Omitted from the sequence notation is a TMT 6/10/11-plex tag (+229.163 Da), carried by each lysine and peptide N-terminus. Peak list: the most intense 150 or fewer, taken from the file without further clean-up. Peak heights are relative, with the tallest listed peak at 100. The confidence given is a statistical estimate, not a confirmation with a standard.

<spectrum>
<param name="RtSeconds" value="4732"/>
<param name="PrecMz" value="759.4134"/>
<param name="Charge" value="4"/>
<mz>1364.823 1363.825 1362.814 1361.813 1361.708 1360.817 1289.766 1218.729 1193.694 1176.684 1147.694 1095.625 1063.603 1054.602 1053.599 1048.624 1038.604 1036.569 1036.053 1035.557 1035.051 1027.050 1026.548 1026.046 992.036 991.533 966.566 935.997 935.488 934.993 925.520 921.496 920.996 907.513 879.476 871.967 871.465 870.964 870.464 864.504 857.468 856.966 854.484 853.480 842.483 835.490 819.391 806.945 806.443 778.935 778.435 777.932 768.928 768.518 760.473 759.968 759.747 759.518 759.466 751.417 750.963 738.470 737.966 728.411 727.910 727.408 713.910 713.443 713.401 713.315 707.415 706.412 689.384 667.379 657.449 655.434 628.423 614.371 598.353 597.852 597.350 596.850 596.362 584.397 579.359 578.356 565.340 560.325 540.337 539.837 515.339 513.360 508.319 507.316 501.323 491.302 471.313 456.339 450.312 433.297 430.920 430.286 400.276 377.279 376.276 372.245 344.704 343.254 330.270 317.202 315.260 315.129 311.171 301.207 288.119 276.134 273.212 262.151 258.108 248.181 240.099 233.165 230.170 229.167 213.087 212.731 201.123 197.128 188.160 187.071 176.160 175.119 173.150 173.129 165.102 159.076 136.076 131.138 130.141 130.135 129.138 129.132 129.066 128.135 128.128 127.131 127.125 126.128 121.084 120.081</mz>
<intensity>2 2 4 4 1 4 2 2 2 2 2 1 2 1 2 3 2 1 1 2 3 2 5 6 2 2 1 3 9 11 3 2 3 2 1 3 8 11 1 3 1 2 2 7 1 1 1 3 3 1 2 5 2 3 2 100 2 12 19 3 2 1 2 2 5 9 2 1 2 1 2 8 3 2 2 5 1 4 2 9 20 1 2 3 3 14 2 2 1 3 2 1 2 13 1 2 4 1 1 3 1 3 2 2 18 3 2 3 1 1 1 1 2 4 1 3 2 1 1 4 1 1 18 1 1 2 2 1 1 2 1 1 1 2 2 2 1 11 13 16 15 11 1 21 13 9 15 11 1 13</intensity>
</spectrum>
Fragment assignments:
120.081 → imm(F)
121.084 → imm(F) 13C
126.128 → reporter ion
127.125 → reporter ion
127.131 → reporter ion
128.128 → reporter ion
128.135 → reporter ion
129.132 → reporter ion
129.138 → reporter ion
130.135 → reporter ion
130.141 → reporter ion
131.138 → reporter ion
136.076 → imm(Y)
159.076 → internal-TG
173.129 → internal-VT-CO
187.071 → internal-GE
201.123 → internal-VT
213.087 → internal-DP
230.170 → cleaved tag
240.099 → internal-EQ-H2O
258.108 → internal-EQ
273.212 → a1
276.134 → internal-FQ
288.119 → internal-TGE
301.207 → b1
315.129 → internal-GEQ
376.276 → y1
377.279 → y1 13C
400.276 → b2
501.323 → b3
507.316 → y2
508.319 → y2 13C
539.837 → b6++
540.337 → b6++ 13C
578.356 → y3
579.359 → y3 13C
597.350 → b7++
597.852 → b7++ 13C
598.353 → b7++ 13C2
689.384 → y4-NH3
706.412 → y4
707.415 → y4 13C
727.408 → b9++
727.910 → b9++ 13C
728.411 → b9++ 13C2
768.928 → b10-H2O++
777.932 → b10++
778.435 → b10++ 13C
778.935 → b10++ 13C2
806.443 → b11++
806.945 → b11++ 13C
853.480 → y5
854.484 → y5 13C
870.964 → b12++
871.465 → b12++ 13C
871.967 → b12++ 13C2
934.993 → b13++
935.488 → b13++ 13C
935.997 → b13++ 13C2
966.566 → y6
991.533 → b14++
992.036 → b14++ 13C
1026.046 → b15-H2O++
1026.548 → b15-H2O++ 13C
1027.050 → b15-H2O++ 13C2
1035.051 → b15++
1035.557 → b15++ 13C
1036.053 → b15++ 13C2
1036.569 → b15++ 13C3
1053.599 → y7
1054.602 → y7 13C
1193.694 → b7
Top hit: AVTGYKDPYTGEQISLFQAMK
Certainty: 99%
Monoisotopic mass: 3033.6454 Da; Protein match: Plectin (PLEC, A0A9L0RSR0); Residues: 3003-3023; Taxon: Equus caballus; Measured neutral mass: 3033.624 Da

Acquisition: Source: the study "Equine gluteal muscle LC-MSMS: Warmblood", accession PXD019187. The analysed material came from Equus caballus. Recorded for this sample: strain: Warmblood; material: gluteus medius muscle; mixed groups: myofibrillar myopathy and control horses in one TMT10 set; extract: RIPA buffer protein extract, tryptic peptides. The digesting enzyme was trypsin. Run on Q Exactive HF.